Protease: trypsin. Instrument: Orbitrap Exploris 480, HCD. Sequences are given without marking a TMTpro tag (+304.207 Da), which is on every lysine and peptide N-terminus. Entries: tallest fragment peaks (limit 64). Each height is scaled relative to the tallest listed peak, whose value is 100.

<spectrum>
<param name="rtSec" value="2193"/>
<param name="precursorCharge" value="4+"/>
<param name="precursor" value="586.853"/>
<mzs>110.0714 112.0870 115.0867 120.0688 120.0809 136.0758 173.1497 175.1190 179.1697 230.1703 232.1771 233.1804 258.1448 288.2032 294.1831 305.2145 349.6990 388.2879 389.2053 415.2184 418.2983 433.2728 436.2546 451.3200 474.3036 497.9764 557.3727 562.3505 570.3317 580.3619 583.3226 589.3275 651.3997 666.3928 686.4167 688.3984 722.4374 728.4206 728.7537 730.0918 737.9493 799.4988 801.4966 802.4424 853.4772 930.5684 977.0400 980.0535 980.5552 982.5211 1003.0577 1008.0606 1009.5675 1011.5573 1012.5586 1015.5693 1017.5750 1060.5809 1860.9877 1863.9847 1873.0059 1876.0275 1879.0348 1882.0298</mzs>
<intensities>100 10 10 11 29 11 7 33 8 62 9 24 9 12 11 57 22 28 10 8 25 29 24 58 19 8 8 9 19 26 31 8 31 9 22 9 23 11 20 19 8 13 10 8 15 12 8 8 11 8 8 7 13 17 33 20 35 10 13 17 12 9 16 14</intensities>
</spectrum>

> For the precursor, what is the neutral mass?
It is 2343.383 Da, since (m/z − 1.00728) × 4 gives that value.

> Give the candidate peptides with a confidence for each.
LRELNKEMAAEK (confidence 99%)

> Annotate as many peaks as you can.
y1 451.3200, y2 580.3619, y3 651.3997, y4 722.4374, y5 853.4772, y6 982.5211, b1 418.2983, b5 930.5684, b7 3+ 497.9764, y2-H2O 562.3505, b2-NH3 557.3727, b3-NH3 686.4167, b4-NH3 799.4988, b7-NH3 2+ 737.9493, imm(R-NH3) 112.0870, intact tag 305.2145

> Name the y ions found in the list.
y1, y2, y3, y4, y5 and y6.

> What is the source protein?
Ribosome-binding protein 1 (RRBP1, Q9P2E9), residues 723 to 734.

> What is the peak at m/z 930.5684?
The peak at m/z 930.5684 is assigned to b5, which represents the first 5 residues (LRELN), charge 1+.